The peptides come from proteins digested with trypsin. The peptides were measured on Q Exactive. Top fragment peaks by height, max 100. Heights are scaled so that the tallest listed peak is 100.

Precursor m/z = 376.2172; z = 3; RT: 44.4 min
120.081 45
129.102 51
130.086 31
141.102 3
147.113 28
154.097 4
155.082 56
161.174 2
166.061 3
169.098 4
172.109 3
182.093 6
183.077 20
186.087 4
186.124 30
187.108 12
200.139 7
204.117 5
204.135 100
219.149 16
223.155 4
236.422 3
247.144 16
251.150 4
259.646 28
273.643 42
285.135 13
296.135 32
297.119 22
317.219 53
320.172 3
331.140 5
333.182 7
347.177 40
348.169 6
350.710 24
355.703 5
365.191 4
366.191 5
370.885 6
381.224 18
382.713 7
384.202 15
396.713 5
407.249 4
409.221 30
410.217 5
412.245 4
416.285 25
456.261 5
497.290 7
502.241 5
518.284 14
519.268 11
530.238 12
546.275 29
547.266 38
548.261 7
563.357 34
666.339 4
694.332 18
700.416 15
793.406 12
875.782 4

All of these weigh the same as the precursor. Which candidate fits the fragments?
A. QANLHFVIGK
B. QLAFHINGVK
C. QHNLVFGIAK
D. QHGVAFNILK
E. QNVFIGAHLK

A
Matched fragment ions of the b and y series: 8 for A, 2 for B, 1 for C, 1 for D and 1 for E.

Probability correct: 99%
Matched peaks: 120.08 (Imm-F), 129.10 (y1-H2O), 130.09 (y1-NH3), 147.11 (y1), 172.11 (a2), 182.09 (b2-H2O), 183.08 (b2-NH3), 186.09 (AN internal), 186.12 (y2-H2O), 187.11 (y2-NH3), 204.14 (y2), 219.15 (FV-CO internal), 223.16 (LH-CO internal), 247.14 (FV internal), 251.15 (LH internal), 273.64 (b5-H2O²⁺), 285.14 (HF internal), 296.14 (b3-H2O), 297.12 (b3-NH3), 317.22 (y3), 347.18 (b6-H2O²⁺), 350.71 (y6²⁺), 365.19 (NLH internal), 384.20 (HFV internal), 396.71 (b7-H2O²⁺), 407.25 (y7²⁺), 409.22 (b4-H2O), 416.29 (y4), 497.29 (LHFV internal), 546.28 (b5-H2O), 547.27 (b5-NH3), 548.26 (b5-NH3 iso1), 563.36 (y5), 694.33 (b6-NH3), 700.42 (y6), 793.41 (b7-NH3)